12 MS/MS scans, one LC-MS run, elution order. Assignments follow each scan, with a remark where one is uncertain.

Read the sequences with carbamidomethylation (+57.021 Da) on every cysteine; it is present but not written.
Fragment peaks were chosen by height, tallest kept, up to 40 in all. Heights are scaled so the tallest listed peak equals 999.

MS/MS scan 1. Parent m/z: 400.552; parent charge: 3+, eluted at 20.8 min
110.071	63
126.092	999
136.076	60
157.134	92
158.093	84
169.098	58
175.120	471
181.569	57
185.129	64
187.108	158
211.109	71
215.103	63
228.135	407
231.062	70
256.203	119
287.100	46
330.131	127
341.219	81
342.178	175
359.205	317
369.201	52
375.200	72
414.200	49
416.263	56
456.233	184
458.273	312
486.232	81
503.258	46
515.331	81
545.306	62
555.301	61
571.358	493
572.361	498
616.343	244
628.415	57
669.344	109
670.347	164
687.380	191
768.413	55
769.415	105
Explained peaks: y1 +R (175.12), y3 +AE (375.20), y4 +Q (503.26), y5 +L (616.34), b3 +NEK(+42.01) (414.20), y1-NH3 (158.09), y4-NH3 (486.23), y6-NH3 (769.42), imm K(ac)-NH3 (126.09)
Sequence: NEK(+42.01)K(+42.01)LQAER [80%]

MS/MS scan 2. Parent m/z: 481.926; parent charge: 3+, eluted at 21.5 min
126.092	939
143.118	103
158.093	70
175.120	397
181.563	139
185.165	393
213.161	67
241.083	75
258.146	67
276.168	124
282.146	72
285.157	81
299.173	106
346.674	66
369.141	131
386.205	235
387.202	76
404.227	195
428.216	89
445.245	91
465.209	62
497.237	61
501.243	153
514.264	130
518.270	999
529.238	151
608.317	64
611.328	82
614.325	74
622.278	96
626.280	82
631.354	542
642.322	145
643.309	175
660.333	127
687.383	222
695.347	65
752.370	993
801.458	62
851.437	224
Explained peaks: y1 +R (175.12), y2 +T (276.17), y3 +Q (404.23), y4 +N (518.27), y5 +I (631.35), y6 +K(+42.01) (801.46), b3 +TNK(+42.01) (386.21), b4 +Q (514.26), b5 +E (643.31), y1-NH3 (158.09), y3-NH3 (387.20), y4-NH3 (501.24), y5-NH3 (614.33), b4-NH3 (497.24), b5-NH3 (626.28), internal NK(+42.01) (285.16), internal K(+42.01)Q (299.17), internal K(+42.01)QE (428.22), imm K(ac)-NH3 (126.09), imm K(ac) (143.12)
Sequence: TNK(+42.01)QEK(+42.01)INQTR [40%]; or (+42.01)-TNKQEK(+42.01)INQTR [35%]

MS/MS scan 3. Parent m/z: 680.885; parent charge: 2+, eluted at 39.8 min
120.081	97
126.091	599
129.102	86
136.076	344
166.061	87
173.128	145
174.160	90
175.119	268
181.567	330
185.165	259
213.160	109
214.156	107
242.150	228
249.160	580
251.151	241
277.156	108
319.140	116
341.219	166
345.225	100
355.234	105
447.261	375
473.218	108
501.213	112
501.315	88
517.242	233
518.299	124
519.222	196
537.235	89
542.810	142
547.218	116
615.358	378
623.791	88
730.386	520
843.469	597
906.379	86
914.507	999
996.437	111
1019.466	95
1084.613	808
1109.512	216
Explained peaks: y1 +R (175.12), y2 +K(+42.01) (345.23), y4 +GV (501.32), y5 +N (615.36), y6 +D (730.39), y7 +I (843.47), y8 +A (914.51), y9 +K(+42.01) (1084.61), y9++ (542.81), b2 +YI (277.16), b3 +K(+42.01) (447.26), b4 +A (518.30), a2 (249.16), internal K(+42.01)A-CO (214.16), internal K(+42.01)A (242.15), internal IK(+42.01)A (355.23), imm K(ac)-NH3 (126.09), imm Y (136.08)
Sequence: YIK(+42.01)AIDNGVK(+42.01)R [90%]
Mods: acetylation on K3 and acetylation on K10 | Molecular formula: C61H101N17O18 | Cleavages seen: 8 of 10 | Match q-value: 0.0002 | Protein match: Folic acid synthesis protein FOL1 (FOL1, P53848) | Location: 699-709

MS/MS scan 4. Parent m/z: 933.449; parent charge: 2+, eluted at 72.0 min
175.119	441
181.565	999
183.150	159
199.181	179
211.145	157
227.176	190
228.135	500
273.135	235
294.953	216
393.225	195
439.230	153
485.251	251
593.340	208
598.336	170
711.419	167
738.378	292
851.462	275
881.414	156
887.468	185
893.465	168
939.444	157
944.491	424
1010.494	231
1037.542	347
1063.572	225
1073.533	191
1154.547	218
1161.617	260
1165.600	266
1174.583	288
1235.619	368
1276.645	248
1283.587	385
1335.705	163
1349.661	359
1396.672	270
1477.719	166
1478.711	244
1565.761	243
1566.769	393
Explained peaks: y1 +R (175.12), y3 +YT (439.23), y5 +K(+42.01)E (738.38), y6 +I (851.46), y7 +W (1037.54), y8 +Q (1165.60), y9 +K(+42.01) (1335.71), y11 +DD (1565.76), a2 (273.14), internal K(+42.01)QW (485.25), internal K(+42.01)QWI (598.34), y11 13C (1566.77)
Sequence: NWDDK(+42.01)QWIK(+42.01)EYTR [90%]
Mods: acetylation on K5 and acetylation on K9 | Molecular formula: C85H120N22O26 | Cleavages seen: 8 of 12 | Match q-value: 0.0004 | Protein match: Cell division control protein 1 (CDC1, P40986) | Location: 151-163

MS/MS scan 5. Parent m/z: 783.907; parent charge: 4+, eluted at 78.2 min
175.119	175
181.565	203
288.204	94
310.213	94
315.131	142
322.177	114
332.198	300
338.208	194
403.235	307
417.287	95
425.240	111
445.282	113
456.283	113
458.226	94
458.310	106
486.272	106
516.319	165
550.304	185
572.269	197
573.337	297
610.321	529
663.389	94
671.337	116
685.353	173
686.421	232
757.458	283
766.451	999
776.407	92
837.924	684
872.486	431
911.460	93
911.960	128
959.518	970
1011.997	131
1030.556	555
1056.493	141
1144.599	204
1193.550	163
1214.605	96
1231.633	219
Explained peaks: y1 +R (175.12), y8 (1056.49), y9 +H (1193.55), y14++ (837.92), y15++ +F (911.46), y17++ +SN (1012.00), b3 +ANE (315.13), b19-NH3++ (1030.56), internal NELT (458.23), y15++ 13C (911.96)
Sequence: ANELTK(+42.01)LLNASNFPAITVHGHMK(+42.01)QEER [35%]

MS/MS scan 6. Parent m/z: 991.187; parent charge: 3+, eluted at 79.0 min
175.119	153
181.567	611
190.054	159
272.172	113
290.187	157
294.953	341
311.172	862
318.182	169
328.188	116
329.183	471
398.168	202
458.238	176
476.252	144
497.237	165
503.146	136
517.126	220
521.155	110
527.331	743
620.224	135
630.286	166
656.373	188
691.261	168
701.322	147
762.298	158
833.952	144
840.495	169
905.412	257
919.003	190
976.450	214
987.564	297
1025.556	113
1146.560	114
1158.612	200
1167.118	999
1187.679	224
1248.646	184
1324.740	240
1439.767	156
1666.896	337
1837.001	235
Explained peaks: y1 +R (175.12), y5 (527.33), y6 +E (656.37), y8 +AL (840.50), y9 +F (987.56), y11 +SI (1187.68), y12 +H (1324.74), y13 +D (1439.77), y15 +GK(+42.01) (1666.90), y15++ (833.95), y17 +GI (1837.00), y17++ (919.00), y19++ +NV (1025.56), y22++ +PGE (1167.12), y23++ +Y (1248.65), b3 +GTK(+42.01) (329.18), b4 +F (476.25), y22-NH3++ (1158.61), b3-H2O (311.17), b4-H2O (458.24), b8-NH3 (905.41), internal K(+42.01)F-CO (290.19), internal K(+42.01)F (318.18), internal PGEN (398.17), internal PGENV (497.24)
Sequence: GTK(+42.01)FYPGENVGIGK(+42.01)DHSIFALEPGVVR [90%]
Mods: acetylation on K3 and acetylation on K14 | Molecular formula: C136H207N35O40 | Cleavages seen: 14 of 26 | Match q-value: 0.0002 | Protein match: Large ribosomal subunit protein bL27m (MRP7, P12687) | Location: 68-94

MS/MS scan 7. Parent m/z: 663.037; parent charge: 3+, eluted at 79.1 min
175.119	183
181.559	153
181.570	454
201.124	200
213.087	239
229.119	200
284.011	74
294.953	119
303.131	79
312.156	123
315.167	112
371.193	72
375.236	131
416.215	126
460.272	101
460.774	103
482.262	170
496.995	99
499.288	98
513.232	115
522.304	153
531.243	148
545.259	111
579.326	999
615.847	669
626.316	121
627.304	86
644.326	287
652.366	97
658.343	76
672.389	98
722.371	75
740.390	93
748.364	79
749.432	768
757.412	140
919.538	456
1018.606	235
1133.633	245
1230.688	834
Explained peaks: y1 +R (175.12), y3 +SL (375.24), y4 +F (522.30), y5 +G (579.33), y6 +K(+42.01) (749.43), y7 +K(+42.01) (919.54), y7++ (460.27), y8 +V (1018.61), y9 +D (1133.63), y10 +P (1230.69), y10++ (615.85), y11++ +L (672.39), b2 +VE (229.12), b5 +TSN (531.24), b6 +I (644.33), b7 +L (757.41), b3-H2O (312.16), b5-H2O (513.23), b6-H2O (626.32), b6-NH3 (627.30), b7-NH3 (740.39), a2 (201.12), internal PD (213.09), internal TSN (303.13), internal SNI (315.17), internal TSNI (416.22), internal PDVK(+42.01) (482.26), internal PDVK(+42.01)K(+42.01) (652.37), y7++ 13C (460.77)
Sequence: VETSNILPDVK(+42.01)K(+42.01)GFSLR [90%]
Mods: acetylation on K11 and acetylation on K12 | Molecular formula: C89H147N23O28 | Cleavages seen: 12 of 16 | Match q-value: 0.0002 | Protein match: Calcium/calmodulin-dependent protein kinase II (CMK2, P22517) | Location: 314-330

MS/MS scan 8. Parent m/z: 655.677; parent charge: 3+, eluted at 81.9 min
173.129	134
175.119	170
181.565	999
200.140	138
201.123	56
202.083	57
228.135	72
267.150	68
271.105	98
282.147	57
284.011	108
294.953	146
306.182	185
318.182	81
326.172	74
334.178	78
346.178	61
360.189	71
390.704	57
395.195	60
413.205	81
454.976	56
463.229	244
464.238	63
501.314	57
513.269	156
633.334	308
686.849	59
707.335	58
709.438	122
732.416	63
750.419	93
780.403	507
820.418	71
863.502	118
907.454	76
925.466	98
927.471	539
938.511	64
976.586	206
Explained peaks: y1 +R (175.12), y4 +NSS (463.23), y5 +K(+42.01) (633.33), y6 +F (780.40), y6++ (390.70), y7 +F (927.47), y7++ (464.24), b2 +NL (228.14), b4 +DK(+42.01) (513.27), b8 (925.47), b7-H2O (820.42), b8-H2O (907.45), a2 (200.14), internal SI-CO (173.13), internal SI (201.12), internal NS (202.08), internal FK(+42.01) (318.18), internal PLD (326.17), internal PLDS (413.21)
Sequence: NLDK(+42.01)PLDSIFFK(+42.01)NSSR [90%]
Mods: acetylation on K4 and acetylation on K12 | Molecular formula: C88H137N23O28 | Cleavages seen: 8 of 15 | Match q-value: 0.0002 | Protein match: Glycerophosphocholine acyltransferase 1 (GPC1, P48236) | Location: 95-110

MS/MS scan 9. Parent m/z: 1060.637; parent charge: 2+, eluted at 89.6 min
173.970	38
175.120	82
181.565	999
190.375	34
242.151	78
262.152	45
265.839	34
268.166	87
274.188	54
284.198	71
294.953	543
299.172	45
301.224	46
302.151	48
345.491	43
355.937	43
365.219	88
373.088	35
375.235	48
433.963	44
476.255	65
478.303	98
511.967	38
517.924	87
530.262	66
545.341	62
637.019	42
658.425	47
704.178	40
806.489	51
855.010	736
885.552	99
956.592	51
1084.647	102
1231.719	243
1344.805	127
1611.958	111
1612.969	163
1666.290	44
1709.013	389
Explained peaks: y1 +R (175.12), y2 +S (262.15), y3 +I (375.24), y5 +GI (545.34), y6 +I (658.43), y8 +GK(+42.01) (885.55), y9 +A (956.59), y10 +Q (1084.65), y11 +F (1231.72), y12 +I (1344.81), y14 +PK(+42.01) (1611.96), y14++ (806.49), y15 +P (1709.01), y15++ (855.01), b3 +IGI (284.20), internal IQ (242.15), internal PK(+42.01) (268.17), internal GIQ (299.17), internal PPK(+42.01) (365.22), internal PPK(+42.01)I (478.30), y14 13C (1612.97)
Sequence: IGIQPPK(+42.01)IFQAGK(+42.01)IGIISR [90%]
Mods: acetylation on K7 and acetylation on K13 | Molecular formula: C99H166N26O25 | Cleavages seen: 13 of 18 | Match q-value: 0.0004 | Protein match: Succinate--CoA ligase [ADP-forming] subunit alpha, mitochondrial (LSC1, P53598) | Location: 165-183

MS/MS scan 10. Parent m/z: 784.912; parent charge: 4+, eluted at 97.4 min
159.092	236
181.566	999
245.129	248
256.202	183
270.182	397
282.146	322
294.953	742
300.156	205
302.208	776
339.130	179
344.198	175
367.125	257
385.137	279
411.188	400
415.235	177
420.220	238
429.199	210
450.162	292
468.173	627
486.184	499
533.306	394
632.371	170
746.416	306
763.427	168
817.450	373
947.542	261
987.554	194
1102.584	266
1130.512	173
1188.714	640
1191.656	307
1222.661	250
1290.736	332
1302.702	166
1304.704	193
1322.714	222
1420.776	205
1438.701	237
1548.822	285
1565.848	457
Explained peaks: y4 (420.22), y5 +L (533.31), y6 +V (632.37), y7 +N (746.42), y8 +A (817.45), y9 +K(+42.01) (987.55), y10 +D (1102.58), y12 +SL (1302.70), b10 (1130.51), imm W (159.09)
Sequence: MAAFMALQHEPPLPIWSLDK(+42.01)ANVLASSR isolated at M+1 [90%]
Mods: acetylation on K20 | Molecular formula: C142H223N37O39S2 | Cleavages seen: 9 of 27 | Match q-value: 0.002 | Protein match: 3-isopropylmalate dehydrogenase (LEU2, P04173) | Location: 173-200

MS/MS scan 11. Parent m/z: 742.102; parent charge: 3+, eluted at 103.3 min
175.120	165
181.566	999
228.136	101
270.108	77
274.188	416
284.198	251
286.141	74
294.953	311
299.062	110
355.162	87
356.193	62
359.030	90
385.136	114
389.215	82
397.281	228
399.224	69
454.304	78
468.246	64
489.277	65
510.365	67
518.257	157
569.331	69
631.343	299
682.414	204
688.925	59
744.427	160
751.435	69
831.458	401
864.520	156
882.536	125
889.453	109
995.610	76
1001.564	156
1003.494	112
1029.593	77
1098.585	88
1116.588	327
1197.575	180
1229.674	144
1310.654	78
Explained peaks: y1 +R (175.12), y2 +V (274.19), y3 +D (389.22), y4 +E (518.26), y5 +L (631.34), y6 +L (744.43), y7 +S (831.46), y8 +K(+42.01) (1001.56), y9 +D (1116.59), y10 +L (1229.67), b2 +IK(+42.01) (284.20), b3 +I (397.28), b4 +I (510.37), b6 +GD (682.41), b8 +LS (882.54), b9 +L (995.61), y9-H2O (1098.59), b8-H2O (864.52), internal DK(+42.01) (286.14), internal LDK(+42.01) (399.22), internal K(+42.01)IIG (454.30)
Sequence: IK(+42.01)IIGDLSLLDK(+42.01)SLLEDVR [85%]
Mods: acetylation on K2 and acetylation on K12 | Molecular formula: C100H174N24O32 | Cleavages seen: 15 of 18 | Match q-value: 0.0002 | Protein match: Dehydrodolichyl diphosphate synthase complex subunit RER2 (RER2, P35196) | Location: 124-142

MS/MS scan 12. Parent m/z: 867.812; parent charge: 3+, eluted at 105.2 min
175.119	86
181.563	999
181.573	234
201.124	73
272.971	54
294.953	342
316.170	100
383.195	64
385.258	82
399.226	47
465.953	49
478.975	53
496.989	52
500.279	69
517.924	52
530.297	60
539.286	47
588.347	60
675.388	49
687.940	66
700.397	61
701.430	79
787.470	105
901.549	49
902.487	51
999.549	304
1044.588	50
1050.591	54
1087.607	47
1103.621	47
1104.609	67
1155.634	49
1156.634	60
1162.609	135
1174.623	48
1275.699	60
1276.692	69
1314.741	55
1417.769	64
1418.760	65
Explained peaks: y1 +R (175.12), y7 (787.47), y9 +PD (999.55), y9++ (500.28), y10 +Y (1162.61), y11 +I (1275.70), b3 +MAL (316.17), y11 13C (1276.69)
Sequence: MALLMPESLK(+42.01)K(+42.01)IYPDLESVIAR [35%]

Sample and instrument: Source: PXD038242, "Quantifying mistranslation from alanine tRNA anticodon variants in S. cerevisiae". Species: Saccharomyces cerevisiae. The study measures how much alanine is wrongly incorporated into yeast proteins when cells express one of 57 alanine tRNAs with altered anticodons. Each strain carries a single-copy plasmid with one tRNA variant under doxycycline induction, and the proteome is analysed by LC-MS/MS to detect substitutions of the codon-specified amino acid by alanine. Protein digestion was performed with trypsin. Acquisition: HCD on Orbitrap Eclipse.